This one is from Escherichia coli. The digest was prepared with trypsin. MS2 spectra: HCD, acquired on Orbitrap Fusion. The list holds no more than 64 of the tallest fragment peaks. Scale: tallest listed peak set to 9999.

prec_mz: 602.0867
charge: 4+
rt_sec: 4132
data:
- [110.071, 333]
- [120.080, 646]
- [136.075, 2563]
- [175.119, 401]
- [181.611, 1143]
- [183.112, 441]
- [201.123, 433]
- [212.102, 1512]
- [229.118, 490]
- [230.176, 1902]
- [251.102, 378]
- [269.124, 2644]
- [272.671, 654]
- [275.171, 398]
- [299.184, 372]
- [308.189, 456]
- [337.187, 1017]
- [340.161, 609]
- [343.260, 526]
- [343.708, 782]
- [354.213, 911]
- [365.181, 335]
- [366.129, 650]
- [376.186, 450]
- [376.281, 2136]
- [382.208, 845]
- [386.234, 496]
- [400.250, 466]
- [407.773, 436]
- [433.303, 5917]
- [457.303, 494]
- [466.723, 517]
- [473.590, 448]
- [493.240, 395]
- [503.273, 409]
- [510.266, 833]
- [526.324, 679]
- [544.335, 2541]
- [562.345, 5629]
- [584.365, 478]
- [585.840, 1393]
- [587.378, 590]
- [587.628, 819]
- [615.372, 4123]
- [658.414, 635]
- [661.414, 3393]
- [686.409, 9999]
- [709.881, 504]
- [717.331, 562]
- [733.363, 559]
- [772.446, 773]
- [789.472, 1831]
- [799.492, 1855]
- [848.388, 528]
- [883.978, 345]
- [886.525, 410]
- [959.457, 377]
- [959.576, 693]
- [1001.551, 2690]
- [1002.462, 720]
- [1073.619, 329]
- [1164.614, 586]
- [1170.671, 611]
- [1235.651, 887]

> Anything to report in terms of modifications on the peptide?
Affirmative: a TMT 6/10/11-plex tag on the N-terminus and a TMT 6/10/11-plex tag on K19.

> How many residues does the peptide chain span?
Its length is 19 residues.

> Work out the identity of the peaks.
y1 (376.281), y2 (433.303), y3 (562.345), y4 (661.414), y5 (789.472), y7 (959.576), y8 (1073.619), y9 (1170.671), y9^2+ (585.840), b1 (343.260), b2 (457.303), b3 (544.335), b4 (615.372), b5 (686.409), b6 (799.492), b7 (886.525), b8 (1001.551), b9 (1164.614), b10 (1235.651), y3-H2O^2+ (272.671), y5-NH3 (772.446), y5-H2O^2+ (386.234), b3-H2O (526.324), a4 (587.378), a5 (658.414), internal IS-H2O (183.112), internal IS (201.123), internal PN (212.102), internal VE (229.118), internal PNG (269.124), internal APNG (340.161), internal PNGL (382.208), imm Y (136.075)

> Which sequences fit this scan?
[TMT6plex]-LNSAAISDYAPNGLQVEGK[TMT6plex]
Confidence: 99%